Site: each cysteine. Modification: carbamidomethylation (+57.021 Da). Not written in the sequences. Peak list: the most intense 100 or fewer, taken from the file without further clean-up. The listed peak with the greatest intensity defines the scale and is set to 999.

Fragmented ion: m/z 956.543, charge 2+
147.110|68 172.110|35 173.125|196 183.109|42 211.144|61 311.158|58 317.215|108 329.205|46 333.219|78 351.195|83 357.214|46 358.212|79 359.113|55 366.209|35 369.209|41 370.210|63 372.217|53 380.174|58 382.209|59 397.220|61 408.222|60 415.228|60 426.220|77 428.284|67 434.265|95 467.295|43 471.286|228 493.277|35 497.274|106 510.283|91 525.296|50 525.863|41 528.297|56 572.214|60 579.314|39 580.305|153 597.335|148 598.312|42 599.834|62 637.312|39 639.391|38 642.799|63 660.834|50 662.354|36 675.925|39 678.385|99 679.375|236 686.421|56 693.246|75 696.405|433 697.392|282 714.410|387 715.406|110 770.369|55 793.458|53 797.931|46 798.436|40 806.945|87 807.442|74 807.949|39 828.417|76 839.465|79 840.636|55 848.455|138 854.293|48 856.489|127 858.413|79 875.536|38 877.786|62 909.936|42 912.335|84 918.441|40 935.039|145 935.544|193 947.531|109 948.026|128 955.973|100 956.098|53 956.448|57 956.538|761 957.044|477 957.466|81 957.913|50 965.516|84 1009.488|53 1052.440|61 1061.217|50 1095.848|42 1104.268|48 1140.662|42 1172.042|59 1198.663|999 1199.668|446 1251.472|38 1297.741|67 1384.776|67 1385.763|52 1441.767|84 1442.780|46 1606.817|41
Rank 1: not identified
Neutral mass: 1911.071 Da

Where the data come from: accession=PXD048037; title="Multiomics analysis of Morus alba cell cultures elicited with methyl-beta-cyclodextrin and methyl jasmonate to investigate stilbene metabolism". The biological source of the sample is Morus alba. Proteolysis was carried out with trypsin. Setup: 6550 iFunnel Q-TOF LC/MS, CID.